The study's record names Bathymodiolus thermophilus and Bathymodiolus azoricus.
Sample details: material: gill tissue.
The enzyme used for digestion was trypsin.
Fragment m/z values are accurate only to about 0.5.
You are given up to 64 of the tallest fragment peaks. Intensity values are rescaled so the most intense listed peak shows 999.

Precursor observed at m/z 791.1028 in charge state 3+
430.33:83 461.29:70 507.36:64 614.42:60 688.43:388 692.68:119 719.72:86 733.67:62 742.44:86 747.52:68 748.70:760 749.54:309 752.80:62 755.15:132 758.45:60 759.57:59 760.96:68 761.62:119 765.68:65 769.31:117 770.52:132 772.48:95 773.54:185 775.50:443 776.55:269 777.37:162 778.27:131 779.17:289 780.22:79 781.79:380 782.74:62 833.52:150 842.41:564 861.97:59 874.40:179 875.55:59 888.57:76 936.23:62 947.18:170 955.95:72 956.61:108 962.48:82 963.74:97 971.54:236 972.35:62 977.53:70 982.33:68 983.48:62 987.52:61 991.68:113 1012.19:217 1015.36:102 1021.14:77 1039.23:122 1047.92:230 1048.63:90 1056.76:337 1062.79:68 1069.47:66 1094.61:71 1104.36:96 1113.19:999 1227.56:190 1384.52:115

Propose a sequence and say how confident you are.
YIIAPNGLQVGEEIVSGNSVAIK (confidence 0.99)

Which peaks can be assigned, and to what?
430.33: y_4
688.43: y_7
775.50: y_8
874.40: y_9
987.52: y_10
765.68: y_15²⁺
955.95: y_19²⁺
991.68: y_20²⁺
461.29: b_4
1069.47: b_10
1384.52: b_13
971.54: b_19²⁺
1021.14: b_20²⁺
1056.76: b_21²⁺
1113.19: b_22²⁺
758.45: y_8-NH3
947.18: y_19-H2O²⁺
1039.23: y_21-H2O²⁺
833.52: b_16-H2O²⁺
861.97: b_17-H2O²⁺
962.48: b_19-H2O²⁺
1012.19: b_20-H2O²⁺
842.41: b_8 or b_16²⁺
1047.92: y_21²⁺ or b_21-H2O²⁺
1104.36: b_22-H2O²⁺ or y_22²⁺
776.55: y_8 M+1
875.55: y_9 M+1

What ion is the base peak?
That's b_22²⁺ at m/z 1113.19, in other words the first 22 residues (YIIAPNGLQVGEEIVSGNSVAI), charge 2+.

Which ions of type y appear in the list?
y4, y7, y8, y9, y10, y15, y19 and y20.